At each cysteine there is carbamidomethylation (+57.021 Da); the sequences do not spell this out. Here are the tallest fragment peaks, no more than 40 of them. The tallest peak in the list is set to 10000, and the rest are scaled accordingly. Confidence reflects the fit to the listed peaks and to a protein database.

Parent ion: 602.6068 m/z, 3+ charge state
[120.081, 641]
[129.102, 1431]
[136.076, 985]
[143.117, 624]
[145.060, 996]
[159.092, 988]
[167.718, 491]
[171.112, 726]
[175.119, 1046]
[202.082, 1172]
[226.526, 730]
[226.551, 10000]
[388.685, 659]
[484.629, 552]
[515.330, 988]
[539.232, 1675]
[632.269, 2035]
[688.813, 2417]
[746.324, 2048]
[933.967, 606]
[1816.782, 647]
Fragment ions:
- 175.119: y1 +R
- 388.685: y6++
- 539.232: y9++ +GED
- 632.269: y10++ +W
- 688.813: y11++ +L
- 746.324: y12++ +D
- 145.060: b2 +SG
- 202.082: b3 +G
- 143.117: internal GL-CO
- 171.112: internal GL
- 159.092: imm(W)
Putative peptide: SGGLDLWGEDESDNRR
Confidence: 99%
Alternative assignments: none
Intensity explained: 46% | Protein match: HCP-like protein (FOMPIDRAFT_1143800, S8EC46) | Observed mass: 1804.799 Da

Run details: Species of origin: Fomitopsis pinicola. Protease: trypsin. Measurements were performed with Orbitrap Exploris 480 as the instrument.